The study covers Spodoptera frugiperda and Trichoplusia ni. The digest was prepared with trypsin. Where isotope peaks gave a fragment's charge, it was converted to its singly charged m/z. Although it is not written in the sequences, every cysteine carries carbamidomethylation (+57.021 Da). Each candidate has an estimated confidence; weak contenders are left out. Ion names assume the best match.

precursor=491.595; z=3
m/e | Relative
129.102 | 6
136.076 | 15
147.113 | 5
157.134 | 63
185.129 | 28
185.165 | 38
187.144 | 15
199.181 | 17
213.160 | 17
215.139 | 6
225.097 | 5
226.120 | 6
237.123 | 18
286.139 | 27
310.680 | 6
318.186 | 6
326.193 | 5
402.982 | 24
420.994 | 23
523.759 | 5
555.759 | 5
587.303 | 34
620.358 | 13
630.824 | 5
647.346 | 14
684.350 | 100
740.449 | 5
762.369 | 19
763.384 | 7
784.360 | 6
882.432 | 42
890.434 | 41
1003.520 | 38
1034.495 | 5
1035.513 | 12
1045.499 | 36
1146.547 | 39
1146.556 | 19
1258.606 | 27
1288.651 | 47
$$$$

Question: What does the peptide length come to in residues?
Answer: Its length is 13 residues.

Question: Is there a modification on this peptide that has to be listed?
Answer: Modifications to report: none.

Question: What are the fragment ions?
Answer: a2 = 157.134, y11 = 1288.651, y7 = 890.434, y8 = 1003.520, b2 = 185.129, IDG internal = 286.139, y6 = 762.369, y5 = 647.346, y1-H2O = 129.102, y1 = 147.113

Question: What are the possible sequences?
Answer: AIDGLLQDQESRK
Confidence in the match: very high
Alternatives: none in contention

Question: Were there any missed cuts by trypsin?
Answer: Cleavage was missed after R12, for a total of 1.